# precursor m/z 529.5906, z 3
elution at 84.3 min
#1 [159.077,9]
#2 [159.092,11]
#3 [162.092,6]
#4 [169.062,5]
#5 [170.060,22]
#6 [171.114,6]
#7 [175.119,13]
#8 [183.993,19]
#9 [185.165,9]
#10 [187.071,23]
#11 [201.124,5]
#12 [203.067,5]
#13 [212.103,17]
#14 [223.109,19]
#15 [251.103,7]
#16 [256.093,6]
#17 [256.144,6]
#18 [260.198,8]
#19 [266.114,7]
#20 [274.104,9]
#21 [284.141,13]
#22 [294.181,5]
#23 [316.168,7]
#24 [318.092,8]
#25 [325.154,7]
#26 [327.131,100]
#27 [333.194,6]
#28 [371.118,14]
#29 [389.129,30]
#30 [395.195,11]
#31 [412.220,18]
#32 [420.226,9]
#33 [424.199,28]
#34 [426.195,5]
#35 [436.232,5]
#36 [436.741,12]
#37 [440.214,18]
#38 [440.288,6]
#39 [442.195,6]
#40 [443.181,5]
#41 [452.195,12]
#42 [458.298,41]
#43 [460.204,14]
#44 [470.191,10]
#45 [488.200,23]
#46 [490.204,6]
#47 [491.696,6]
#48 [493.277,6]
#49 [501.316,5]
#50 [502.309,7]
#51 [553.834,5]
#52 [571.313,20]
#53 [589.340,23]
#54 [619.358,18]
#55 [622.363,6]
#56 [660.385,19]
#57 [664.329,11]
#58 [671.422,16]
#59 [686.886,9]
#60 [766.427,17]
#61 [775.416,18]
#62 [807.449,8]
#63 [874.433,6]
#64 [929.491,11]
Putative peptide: HIELMNANPMGGFR
How sure: high, 90%
Also possible: none in contention
Modifications: none; Calculated monoisotopic mass: 1585.7494 Da; Explained intensity: 6%; Backbone bonds with an ion: 5 of 13; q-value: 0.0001
Marked peaks: [(175.119, "y1"), (436.232, "y4"), (284.141, "y5(2+)"), (664.329, "y6"), (493.277, "b4")]
Further peaks fit a co-eluting peptide: EGPWMPTLK, charge 2, m/z 529.77; its peaks: b2 187.071, y2 260.198, y4 458.298, y5 589.340, y6 775.416, y8 929.491

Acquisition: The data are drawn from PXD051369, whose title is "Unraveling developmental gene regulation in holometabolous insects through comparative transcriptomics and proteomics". Sample species: Bombyx mori. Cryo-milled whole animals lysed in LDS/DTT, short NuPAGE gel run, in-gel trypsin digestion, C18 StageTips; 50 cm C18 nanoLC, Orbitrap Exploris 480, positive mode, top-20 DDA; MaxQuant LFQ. Experimental condition: material: whole animal; time: egg, freshly laid (white); stage: egg. Digested with trypsin. Note that the data were acquired on Orbitrap Exploris 480 with HCD fragmentation.